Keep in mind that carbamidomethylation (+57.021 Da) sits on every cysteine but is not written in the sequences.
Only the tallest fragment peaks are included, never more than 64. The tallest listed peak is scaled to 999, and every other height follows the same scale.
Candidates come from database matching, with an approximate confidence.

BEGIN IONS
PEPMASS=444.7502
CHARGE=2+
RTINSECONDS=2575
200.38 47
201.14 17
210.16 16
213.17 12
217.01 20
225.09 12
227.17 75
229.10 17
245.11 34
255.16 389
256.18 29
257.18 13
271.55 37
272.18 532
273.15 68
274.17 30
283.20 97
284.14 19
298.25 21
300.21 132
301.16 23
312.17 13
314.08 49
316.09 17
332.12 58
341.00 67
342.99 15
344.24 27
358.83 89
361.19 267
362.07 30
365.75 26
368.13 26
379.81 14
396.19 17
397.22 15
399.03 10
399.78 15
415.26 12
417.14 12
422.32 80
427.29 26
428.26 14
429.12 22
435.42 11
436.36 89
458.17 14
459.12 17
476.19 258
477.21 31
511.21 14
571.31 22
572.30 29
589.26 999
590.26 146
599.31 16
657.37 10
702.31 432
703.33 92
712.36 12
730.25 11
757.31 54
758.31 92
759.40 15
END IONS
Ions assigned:
589.26 y5
272.18 a2
702.31 y6
361.19 y3
476.19 y4
590.26 y5 M+1
300.21 b2
703.33 y6 M+1
477.21 y4 M+1
362.07 y3 M+1
274.17 y2
572.30 y5-NH3
344.24 y3-NH3
571.31 y5-H2O
Peptide: WLLDSVR (99%)
Mods: none | Mass error: -0.7 ppm | Matched intensity: 61% | Backbone bonds with an ion: 5 of 6 | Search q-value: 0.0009 | Taxon: Bacillus subtilis | Precursor neutral mass: 887.486 Da

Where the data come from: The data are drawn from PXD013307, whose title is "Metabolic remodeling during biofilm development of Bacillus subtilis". The specimen is from Bacillus subtilis subsp. subtilis NCIB 3610 = ATCC 6051 = DSM 10. Sample conditions: strain: NCIB 3610; material: pellicle biofilm cells; time: 32 h. Enzyme: trypsin. MS2 fragmentation method: HCD. Low-resolution MS/MS; allow 0.5 m/z on fragment masses.